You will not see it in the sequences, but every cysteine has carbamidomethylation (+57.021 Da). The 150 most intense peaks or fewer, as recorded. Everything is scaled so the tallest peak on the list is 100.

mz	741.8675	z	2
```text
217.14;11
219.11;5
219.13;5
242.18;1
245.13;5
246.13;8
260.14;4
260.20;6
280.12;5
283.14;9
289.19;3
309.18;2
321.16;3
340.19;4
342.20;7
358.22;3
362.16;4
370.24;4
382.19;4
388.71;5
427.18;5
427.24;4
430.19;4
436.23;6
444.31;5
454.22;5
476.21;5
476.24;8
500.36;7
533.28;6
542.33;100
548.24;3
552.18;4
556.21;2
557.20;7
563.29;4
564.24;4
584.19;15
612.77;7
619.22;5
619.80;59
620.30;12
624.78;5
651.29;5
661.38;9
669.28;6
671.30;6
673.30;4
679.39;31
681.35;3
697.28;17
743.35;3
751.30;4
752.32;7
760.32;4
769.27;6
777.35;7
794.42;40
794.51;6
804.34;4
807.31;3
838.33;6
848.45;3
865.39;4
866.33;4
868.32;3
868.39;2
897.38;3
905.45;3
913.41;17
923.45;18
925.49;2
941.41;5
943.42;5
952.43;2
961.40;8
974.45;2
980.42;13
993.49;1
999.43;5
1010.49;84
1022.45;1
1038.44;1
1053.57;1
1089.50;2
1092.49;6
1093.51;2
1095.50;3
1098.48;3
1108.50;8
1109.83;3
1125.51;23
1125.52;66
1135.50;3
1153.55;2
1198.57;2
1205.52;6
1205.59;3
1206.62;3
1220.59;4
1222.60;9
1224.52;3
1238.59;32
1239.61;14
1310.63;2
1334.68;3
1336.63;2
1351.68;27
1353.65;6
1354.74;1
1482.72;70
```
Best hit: MLLDSEDHPGQLK
Probability correct: 0.99
Other possibilities: none close
Theoretical neutral mass: 1481.7184 Da
Share of listed intensity explained: 62%
Order not fixed by the main ion series: none
Interpreted peaks: 217.14 a2, 245.13 b2, 260.20 y2, 283.14 internal PGQ, 340.19 y6++, 342.20 internal LLD, 358.22 b3, 370.24 y3-H2O, 388.71 y7-H2O++, 542.33 y5, 548.24 b10++, 619.80 y11++, 620.30 y11++ isotope, 671.30 b6-H2O, 679.39 y6, 794.42 y7, 804.34 b7, 905.45 y8-H2O, 913.41 a8, 923.45 y8, 941.41 b8, 1010.49 y9, 1038.44 b9, 1108.50 y10-NH3, 1125.52 y10, 1205.52 b11-H2O, 1220.59 y11-H2O, 1238.59 y11, 1336.63 b12, 1351.68 y12, 1482.72 precursor

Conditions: The sample was taken from Mus musculus. Recorded for this sample: material: sperm from caudal epididymis; time: 8 weeks old; multiplexed genotypes: Tmem232 knockout and wild type. The proteins underwent trypsin digestion. Instrument | timsTOF Pro. Processing: isotope clusters collapsed and converted to charge 1; other peaks left as measured.